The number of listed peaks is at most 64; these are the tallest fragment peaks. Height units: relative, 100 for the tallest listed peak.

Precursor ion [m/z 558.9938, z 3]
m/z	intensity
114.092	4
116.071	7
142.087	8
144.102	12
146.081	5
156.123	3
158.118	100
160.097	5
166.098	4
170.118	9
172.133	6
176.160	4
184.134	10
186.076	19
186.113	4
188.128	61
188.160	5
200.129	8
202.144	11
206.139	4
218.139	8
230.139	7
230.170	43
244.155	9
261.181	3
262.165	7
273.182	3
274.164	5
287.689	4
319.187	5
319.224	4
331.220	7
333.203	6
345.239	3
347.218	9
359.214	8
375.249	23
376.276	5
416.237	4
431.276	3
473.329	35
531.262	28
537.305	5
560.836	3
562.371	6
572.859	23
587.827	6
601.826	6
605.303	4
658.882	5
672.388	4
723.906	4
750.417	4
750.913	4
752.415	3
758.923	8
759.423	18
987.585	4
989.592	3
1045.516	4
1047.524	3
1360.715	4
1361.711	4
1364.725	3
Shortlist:
- (+229.16)-EGDGQK(+229.16)EPK(+229.16) (prob. 0.99)
Mods: a TMT 6/10/11-plex tag on the N-terminus, a TMT 6/10/11-plex tag on K6 and a TMT 6/10/11-plex tag on K9; Molecular formula: C64[13C]12H126N15[15N]3O23; Monoisotopic mass: 1673.9557 Da; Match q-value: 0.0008; Protein match: Supervillin (Svil, Q8K4L3); Taxon: Mus musculus; Precursor neutral mass: 1673.960 Da
Ions assigned:
376.276: y1
473.329: y2
572.859: y6++
658.882: y8++
359.214: b1
416.237: b2
531.262: b3
537.305: b6++
601.826: b7++
331.220: a1
230.170: tag ion

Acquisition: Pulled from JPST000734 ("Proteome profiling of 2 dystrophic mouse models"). This sample is of Mus musculus origin. Conditions of this sample: strain: C57BL/6 background; material: tibialis anterior muscle; health: mixed: healthy and Duchenne muscular dystrophy models; time: 16 weeks of age; multiplexed genotypes: wild type, mdx, mdx52 (3 mice each); fraction: IEF fraction 59. Enzyme used for proteolysis: trypsin. Fragmentation: HCD; instrument: Q Exactive.